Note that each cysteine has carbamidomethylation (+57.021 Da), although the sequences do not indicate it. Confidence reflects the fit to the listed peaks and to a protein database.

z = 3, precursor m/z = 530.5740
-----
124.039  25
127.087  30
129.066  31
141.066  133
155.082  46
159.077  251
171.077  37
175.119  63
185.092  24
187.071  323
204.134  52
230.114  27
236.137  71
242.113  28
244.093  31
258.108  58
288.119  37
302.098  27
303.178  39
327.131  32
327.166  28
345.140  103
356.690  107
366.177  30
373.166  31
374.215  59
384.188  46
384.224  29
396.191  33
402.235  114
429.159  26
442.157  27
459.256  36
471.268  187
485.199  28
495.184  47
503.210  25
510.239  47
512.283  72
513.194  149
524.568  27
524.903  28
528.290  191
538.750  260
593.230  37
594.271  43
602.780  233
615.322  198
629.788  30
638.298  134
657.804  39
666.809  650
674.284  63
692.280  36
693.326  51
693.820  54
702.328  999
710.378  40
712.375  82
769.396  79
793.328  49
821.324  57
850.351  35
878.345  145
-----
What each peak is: none
Likeliest peptide: not identified
Observed mass: 1588.700 Da

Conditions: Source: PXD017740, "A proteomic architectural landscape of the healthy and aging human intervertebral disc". The sample comes from Homo sapiens. Sample conditions: material: intervertebral disc; extract: 4M guanidine hydrochloride extract, tryptic peptides; fraction: high pH reversed-phase fraction 2. Enzyme: trypsin. The spectra come from Orbitrap Fusion Lumos, and fragmentation was by HCD.